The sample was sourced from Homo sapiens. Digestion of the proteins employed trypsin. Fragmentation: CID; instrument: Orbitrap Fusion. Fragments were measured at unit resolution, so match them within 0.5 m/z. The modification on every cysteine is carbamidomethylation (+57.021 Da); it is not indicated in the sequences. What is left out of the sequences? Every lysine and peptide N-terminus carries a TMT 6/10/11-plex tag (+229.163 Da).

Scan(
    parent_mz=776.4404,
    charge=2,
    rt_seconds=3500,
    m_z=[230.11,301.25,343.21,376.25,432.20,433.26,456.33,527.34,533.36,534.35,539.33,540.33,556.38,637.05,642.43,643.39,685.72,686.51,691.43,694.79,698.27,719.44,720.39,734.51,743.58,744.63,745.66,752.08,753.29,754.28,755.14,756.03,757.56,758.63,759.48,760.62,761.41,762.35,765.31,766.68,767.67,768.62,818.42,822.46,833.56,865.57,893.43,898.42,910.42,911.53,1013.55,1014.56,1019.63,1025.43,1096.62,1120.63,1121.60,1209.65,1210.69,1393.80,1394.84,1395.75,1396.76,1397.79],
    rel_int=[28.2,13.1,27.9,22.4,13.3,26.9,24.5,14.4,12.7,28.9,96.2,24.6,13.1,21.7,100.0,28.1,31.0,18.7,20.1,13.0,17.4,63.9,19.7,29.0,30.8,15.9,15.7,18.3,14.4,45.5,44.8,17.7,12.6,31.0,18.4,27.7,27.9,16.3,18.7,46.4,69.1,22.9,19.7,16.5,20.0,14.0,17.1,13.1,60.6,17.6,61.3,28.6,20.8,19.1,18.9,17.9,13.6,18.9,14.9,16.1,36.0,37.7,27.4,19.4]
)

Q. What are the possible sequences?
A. AMTGEVSLTGK
Estimated confidence: very high

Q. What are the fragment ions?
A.
767.67: parent-H2O++
719.44: b5
734.51: y5
534.35: y3
433.26: y2
376.25: y1
1019.63: y8
833.56: y6
818.42: b6
720.39: b5 iso1
1120.63: y9
1121.60: y9 iso1
432.20: b2
301.25: b1
533.36: b3